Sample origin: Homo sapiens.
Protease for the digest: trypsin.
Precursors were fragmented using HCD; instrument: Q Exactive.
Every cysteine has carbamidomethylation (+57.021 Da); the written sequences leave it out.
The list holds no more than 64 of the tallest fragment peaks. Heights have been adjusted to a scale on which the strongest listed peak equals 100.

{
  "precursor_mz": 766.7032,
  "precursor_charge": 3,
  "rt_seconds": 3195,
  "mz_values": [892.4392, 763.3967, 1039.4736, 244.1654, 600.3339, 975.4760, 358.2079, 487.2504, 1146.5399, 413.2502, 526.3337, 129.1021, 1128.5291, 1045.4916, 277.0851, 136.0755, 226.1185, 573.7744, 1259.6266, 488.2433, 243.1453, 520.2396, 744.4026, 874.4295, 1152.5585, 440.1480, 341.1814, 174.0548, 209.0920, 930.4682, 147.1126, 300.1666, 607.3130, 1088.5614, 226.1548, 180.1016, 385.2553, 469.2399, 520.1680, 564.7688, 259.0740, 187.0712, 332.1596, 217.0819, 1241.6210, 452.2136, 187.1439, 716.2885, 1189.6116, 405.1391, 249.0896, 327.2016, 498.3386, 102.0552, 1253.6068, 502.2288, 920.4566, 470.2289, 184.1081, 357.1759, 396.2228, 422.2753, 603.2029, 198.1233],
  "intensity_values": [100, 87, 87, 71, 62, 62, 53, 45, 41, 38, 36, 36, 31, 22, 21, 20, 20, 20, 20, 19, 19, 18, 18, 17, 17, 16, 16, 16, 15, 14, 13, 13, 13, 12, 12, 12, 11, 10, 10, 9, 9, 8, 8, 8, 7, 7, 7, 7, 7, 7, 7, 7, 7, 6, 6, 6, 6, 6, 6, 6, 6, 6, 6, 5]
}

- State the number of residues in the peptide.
  Residue count: 19.

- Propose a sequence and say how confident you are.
  NKGIIW[Dioxidation]GEDTLM[Oxidation]EYLENPK - 90%

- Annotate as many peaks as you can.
  147.1126 = y1, 244.1654 = y2, 358.2079 = y3, 487.2504 = y4, 600.3339 = y5, 763.3967 = y6, 892.4392 = y7, 1039.4736 = y8, 520.2396 = y8^2+, 1152.5585 = y9, 1253.6068 = y10, 243.1453 = b2, 300.1666 = b3, 413.2502 = b4, 526.3337 = b5, 744.4026 = b6, 930.4682 = b8, 1045.4916 = b9, 1146.5399 = b10, 573.7744 = b10^2+, 1259.6266 = b11, 129.1021 = y1-H2O, 226.1548 = y2-H2O, 341.1814 = y3-NH3, 469.2399 = y4-H2O, 470.2289 = y4-NH3, 874.4295 = y7-H2O, 975.4760 = y8-CH4SO, 488.2433 = y8-CH4SO^2+, 1088.5614 = y9-CH4SO, 1189.6116 = y10-CH4SO, 226.1185 = b2-NH3, 396.2228 = b4-NH3, 198.1233 = b4-H2O^2+, 1128.5291 = b10-H2O, 564.7688 = b10-H2O^2+, 1241.6210 = b11-H2O, 385.2553 = a4, 498.3386 = a5, 187.0712 = int(GE), 217.0819 = int(DT), 249.0896 = int(M[Oxidation]E-CO), 259.0740 = int(M[Oxidation]E-H2O), 277.0851 = int(M[Oxidation]E), 332.1596 = int(IW[Dioxidation]), 357.1759 = int(LEN), 405.1391 = int(W[Dioxidation]GE), 440.1480 = int(M[Oxidation]EY), 520.1680 = int(W[Dioxidation]GED), 102.0552 = immonium E, 136.0755 = immonium Y

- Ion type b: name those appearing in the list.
  b2, b3, b4, b5, b6, b8, b9, b10 and b11.

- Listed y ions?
  y1, y2, y3, y4, y5, y6, y7, y8, y9 and y10.

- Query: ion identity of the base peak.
  The signal at m/z 892.4392 is annotated y7: the last 7 residues (EYLENPK), charge 1+.